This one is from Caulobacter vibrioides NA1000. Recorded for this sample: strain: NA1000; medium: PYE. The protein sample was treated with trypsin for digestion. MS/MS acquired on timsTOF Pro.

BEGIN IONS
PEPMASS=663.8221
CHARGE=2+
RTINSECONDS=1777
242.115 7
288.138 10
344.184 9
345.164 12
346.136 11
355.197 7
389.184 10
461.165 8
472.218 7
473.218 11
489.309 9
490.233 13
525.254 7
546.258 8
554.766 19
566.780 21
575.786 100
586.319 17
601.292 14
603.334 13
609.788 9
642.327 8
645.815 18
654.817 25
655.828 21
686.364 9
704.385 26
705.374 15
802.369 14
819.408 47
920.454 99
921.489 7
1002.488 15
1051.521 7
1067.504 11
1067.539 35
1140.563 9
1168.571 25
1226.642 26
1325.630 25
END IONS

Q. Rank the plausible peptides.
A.
  ASTFTDTN[Deamidated]DILK (0.95)

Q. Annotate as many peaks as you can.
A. {"b3-18": 242.12, "y6-17^2+": 344.18, "b4-18": 389.18, "b5-18": 490.23, "y10-18^2+": 575.79, "y5": 603.33, "p-18^2+": 654.82, "y6-18": 686.36, "y6": 704.39, "y7": 819.41, "y8": 920.45, "y10": 1168.57}

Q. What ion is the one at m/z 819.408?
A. It is y7 at m/z 819.408: the last 7 residues (DTNDILK), charge 1+.

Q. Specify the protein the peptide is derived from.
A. TonB-dependent outer membrane receptor (CCNA_01149, A0A0H3C8R7), residues 79 to 90.